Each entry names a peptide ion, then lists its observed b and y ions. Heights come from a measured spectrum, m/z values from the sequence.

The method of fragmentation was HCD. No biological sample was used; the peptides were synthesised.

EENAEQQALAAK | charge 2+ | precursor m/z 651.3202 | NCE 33
147.113 45 y1
218.150 74 y2
259.092 32 b2
289.187 100 y3
365.216 1 y7^2
373.135 19 b3
402.271 39 y4
444.173 10 b4
473.308 48 y5
522.278 3 y10^2
573.215 5 b5
601.367 34 y6
701.274 1 b6
729.425 53 y7
829.332 3 b7
858.468 68 y8
900.369 3 b8
929.505 35 y9
1013.453 1 b9
1043.548 35 y10

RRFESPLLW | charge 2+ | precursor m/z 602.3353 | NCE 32
205.097 44 y1
295.164 10 b4^2
313.210 5 b2
318.181 29 y2
338.680 10 b5^2
387.206 10 b6^2
443.748 100 b7^2
460.278 5 b3
500.290 99 b8^2
528.318 7 y4
589.320 11 b4
615.350 7 y5
676.353 2 b5
773.405 3 b6
886.489 25 b7
999.573 12 b8

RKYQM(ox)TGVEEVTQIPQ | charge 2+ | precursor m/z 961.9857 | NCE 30
147.076 11 y1
244.129 100 y2
357.213 6 y3
555.274 2 b9^2
619.795 9 b10^2
669.330 9 b11^2
719.853 10 b12^2
723.361 2 b5
783.883 18 b13^2
824.408 1 b6
840.425 10 b14^2
980.498 3 b8
1109.541 2 b9
1238.583 3 b10
1337.652 3 b11
1438.699 2 b12
1566.758 3 b13
1679.842 7 b14

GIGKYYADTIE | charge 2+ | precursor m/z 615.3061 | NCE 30
148.060 61 y1
171.113 18 b2
228.134 3 b3
261.145 38 y2
356.229 6 b4
434.714 4 b8^2
485.237 23 b9^2
519.293 17 b5
530.253 4 y9^2
682.356 12 b6
753.393 21 b7
868.420 30 b8
969.468 100 b9
1059.499 12 y9
1082.552 13 b10

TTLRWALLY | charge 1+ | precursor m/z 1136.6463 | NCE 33
203.103 11 b2
472.288 91 b4
658.367 17 b5
729.404 19 b6
821.467 17 y6
842.488 53 b7
955.572 100 b8
1035.599 11 y8

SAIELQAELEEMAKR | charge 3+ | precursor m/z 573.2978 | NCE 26
159.076 17 b2
175.119 3 y1
272.160 9 b3
303.214 1 y2
374.251 2 y3
401.203 7 b4
438.734 3 y7^2
503.255 4 y8^2
505.292 3 y4
514.287 2 b5
538.774 14 y9^2
602.803 26 y10^2
634.334 5 y5
642.346 2 b6
659.345 72 y11^2
723.867 100 y12^2
763.377 8 y6
780.409 68 y13^2
815.927 4 y14^2
876.461 7 y7
1005.503 6 y8
1076.541 11 y9
1204.599 2 y10

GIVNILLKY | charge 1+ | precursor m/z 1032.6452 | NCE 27
171.113 3 b2
270.181 4 b3
310.176 16 y2
384.224 31 b4
423.260 16 y3
497.308 76 b5
536.344 26 y4
610.392 100 b6
649.428 10 y5
723.476 62 b7
763.471 13 y6
851.571 9 b8
862.540 7 y7

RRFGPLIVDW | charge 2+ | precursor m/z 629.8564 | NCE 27
205.097 3 y1
320.124 3 y2
420.764 3 b7^2
470.298 5 b8^2
527.811 100 b9^2

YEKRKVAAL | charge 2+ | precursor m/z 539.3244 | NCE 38
132.102 71 y1
203.139 57 y2
293.113 28 b2
393.271 49 y7^2
402.740 34 b6^2
438.259 88 b7^2
457.793 21 y8^2
473.777 100 b8^2
577.309 19 b4
657.441 27 y6
705.404 47 b5
785.536 90 y7
804.473 48 b6
875.510 51 b7
914.578 44 y8
946.547 20 b8

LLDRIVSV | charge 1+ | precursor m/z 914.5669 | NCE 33
227.175 33 b2
342.202 11 b3
498.303 71 b4
573.372 100 y5
611.388 20 b5
688.399 8 y6
710.456 21 b6
797.488 19 b7

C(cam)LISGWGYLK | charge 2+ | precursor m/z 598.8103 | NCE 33
147.113 12 y1
260.197 12 y2
274.122 96 b2
387.206 19 b3
423.260 8 y3
474.238 3 b4
480.282 20 y4
666.361 9 y5
723.382 28 y6
774.360 2 b7
810.414 98 y7
923.499 100 y8
1036.583 7 y9

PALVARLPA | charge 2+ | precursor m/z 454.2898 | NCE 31
169.097 68 b2
187.108 11 y2
282.181 19 b3
304.698 5 b6^2
456.293 4 y4
527.330 42 y5
608.388 6 b6
626.398 63 y6
721.472 4 b7
739.482 100 y7
810.520 86 y8